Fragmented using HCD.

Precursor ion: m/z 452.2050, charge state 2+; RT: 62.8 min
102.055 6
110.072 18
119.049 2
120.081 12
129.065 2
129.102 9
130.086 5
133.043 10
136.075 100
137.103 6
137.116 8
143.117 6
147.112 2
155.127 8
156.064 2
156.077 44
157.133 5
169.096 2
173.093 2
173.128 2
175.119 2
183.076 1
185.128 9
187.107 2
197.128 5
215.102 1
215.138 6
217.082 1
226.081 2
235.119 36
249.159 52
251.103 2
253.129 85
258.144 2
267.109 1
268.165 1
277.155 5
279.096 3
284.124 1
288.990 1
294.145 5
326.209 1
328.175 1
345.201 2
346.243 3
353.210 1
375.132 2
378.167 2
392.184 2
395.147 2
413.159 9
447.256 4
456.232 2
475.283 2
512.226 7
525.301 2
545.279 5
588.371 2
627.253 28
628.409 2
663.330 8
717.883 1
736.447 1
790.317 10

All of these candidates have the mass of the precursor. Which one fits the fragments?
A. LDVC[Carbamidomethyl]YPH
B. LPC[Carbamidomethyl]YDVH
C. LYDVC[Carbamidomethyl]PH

C, which is LYDVC[Carbamidomethyl]PH. b and y ions with a match: 3 for A, 2 for B and 8 for C.

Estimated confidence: secure
Marked peaks: 156.077 is y1+, 253.129 is y2+, 413.159 is y3+, 512.226 is y4+, 627.253 is y5+, 790.317 is y6+, 277.155 is b2+, 392.184 is b3+, 235.119 is y2-H2O+, 395.147 is y3-H2O+, 249.159 is a2+, 187.107 is DV-CO internal, 215.102 is DV internal, 251.103 is YD-CO internal, 279.096 is YD internal, 375.132 is DVC[Carbamidomethyl] internal, 378.167 is YDV internal, 110.072 is immonium H, 133.043 is immonium C(cam), 136.075 is immonium Y